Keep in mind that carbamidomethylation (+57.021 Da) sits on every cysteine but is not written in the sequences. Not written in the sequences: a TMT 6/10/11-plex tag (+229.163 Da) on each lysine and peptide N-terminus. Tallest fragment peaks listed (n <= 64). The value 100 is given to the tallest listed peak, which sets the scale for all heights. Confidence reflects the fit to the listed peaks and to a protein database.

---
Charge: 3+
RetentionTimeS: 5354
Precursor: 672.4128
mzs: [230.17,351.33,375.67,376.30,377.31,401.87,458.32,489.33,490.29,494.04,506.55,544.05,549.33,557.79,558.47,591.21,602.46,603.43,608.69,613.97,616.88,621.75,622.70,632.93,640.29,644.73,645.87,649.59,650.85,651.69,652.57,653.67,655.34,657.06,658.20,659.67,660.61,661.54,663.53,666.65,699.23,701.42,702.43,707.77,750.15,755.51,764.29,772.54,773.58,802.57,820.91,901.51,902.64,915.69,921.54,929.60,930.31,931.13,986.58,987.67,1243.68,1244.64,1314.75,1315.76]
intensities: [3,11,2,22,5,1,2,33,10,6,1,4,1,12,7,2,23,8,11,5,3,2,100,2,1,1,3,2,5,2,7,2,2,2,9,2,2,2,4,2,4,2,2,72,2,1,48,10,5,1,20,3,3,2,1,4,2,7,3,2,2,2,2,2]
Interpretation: SRLDTLAQEVALLK - 99%
Molecular formula: C84[13C]8H161N21[15N]2O26
Explained intensity: 77%
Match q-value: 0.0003
Protein match: Tetranectin (CLEC3B, P05452)
Protein positions: 49-62
Precursor neutral mass: 2014.217 Da
Matched peaks: y1 at 376.30, y2 at 489.33, y3 at 602.46, y5 at 772.54, y6 at 901.51, y10 2+ at 658.20, b4 2+ at 351.33, b7 at 986.58, b7 2+ at 494.04, b8 2+ at 557.79, b9 2+ at 622.70, b11 2+ at 707.77, b12 2+ at 764.29, b13 2+ at 820.91, y1 isotope at 377.31, y2 isotope at 490.29, y3 isotope at 603.43, y5 isotope at 773.58, b7 isotope at 987.67

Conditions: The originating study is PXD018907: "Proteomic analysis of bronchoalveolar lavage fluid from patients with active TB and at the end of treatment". The sample was obtained from Homo sapiens. Sample details: material: bronchoalveolar lavage fluid supernatant; mixed groups: active TB pretreatment and end of treatment in one TMT set; extract: albumin and IgG depleted, C18 StageTip fractionated peptides; fraction: fraction 7. The protease used was trypsin. Instrument: Orbitrap Fusion Lumos; fragmentation: CID. Low-resolution MS/MS; allow 0.5 m/z on fragment masses.